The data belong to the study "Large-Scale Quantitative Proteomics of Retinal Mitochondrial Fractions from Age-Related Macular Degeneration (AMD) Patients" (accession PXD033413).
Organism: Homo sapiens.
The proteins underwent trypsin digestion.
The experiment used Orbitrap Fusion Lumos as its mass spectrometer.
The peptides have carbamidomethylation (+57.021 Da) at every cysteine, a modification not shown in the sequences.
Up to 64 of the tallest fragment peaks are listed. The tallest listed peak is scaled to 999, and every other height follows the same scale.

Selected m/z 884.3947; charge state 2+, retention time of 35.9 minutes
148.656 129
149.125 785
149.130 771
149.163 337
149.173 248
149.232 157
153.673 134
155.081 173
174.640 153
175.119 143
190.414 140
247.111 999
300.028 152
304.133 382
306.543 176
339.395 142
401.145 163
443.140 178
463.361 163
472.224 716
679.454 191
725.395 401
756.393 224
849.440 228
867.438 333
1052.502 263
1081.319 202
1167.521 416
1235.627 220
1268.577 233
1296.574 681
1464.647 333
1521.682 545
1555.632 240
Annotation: 247.111 = y2 +PM | 304.133 = y3 +G | 472.224 = y5 +PA | 725.395 = b6 | 1052.502 = b9 +PDD | 1167.521 = b10 +D | 1296.574 = b11 +E | 1464.647 = b13 +PA | 1521.682 = b14 +G | 1268.577 = a11 | 155.081 = internal-GP | 443.140 = internal-PDDD
Possible peptides:
* KRPDEVPDDDEPAGPM	0.90
Formula: C73H114N20O29S; Matched intensity: 49%; Cleavages seen: 6 of 15; Protein match: Neuroplastin (NPTN, Q9Y639); Position in protein: 364-379; Neutral mass: 1766.775 Da; Cleavage: one end was not made by the enzyme; Order taken from the database: K1-V6, P7-D9, P12-A13, P15-M16